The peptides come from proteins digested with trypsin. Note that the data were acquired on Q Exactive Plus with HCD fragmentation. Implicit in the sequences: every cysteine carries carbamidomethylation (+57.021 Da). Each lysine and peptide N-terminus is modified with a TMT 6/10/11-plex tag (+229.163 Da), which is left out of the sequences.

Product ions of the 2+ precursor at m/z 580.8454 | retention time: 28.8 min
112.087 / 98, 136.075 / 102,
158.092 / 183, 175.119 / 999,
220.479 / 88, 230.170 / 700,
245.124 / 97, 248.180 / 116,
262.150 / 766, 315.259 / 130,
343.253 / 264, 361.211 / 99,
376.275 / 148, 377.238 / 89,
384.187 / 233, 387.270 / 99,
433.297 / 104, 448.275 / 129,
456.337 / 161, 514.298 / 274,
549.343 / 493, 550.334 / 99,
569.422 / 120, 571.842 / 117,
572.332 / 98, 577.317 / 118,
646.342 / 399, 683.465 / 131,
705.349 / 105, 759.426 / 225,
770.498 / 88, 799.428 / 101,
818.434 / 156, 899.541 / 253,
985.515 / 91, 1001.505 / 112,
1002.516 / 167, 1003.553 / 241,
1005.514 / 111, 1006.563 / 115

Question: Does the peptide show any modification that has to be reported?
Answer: No, none to report.

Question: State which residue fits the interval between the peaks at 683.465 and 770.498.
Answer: Observed 87.033, residue mass 87.032, matched to serine (S).

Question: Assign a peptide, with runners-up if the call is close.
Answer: LILNSESR 99%

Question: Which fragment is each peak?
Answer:
175.119 y1
262.150 y2
230.170 cleaved tag
343.253 b1
899.541 b6
158.092 y1-NH3
456.337 b2
818.434 y7
683.465 b4
315.259 a1
569.422 b3
571.842 p-H2O++
705.349 y6
112.087 imm. R-NH3
572.332 p-NH3++
245.124 y2-NH3
770.498 b5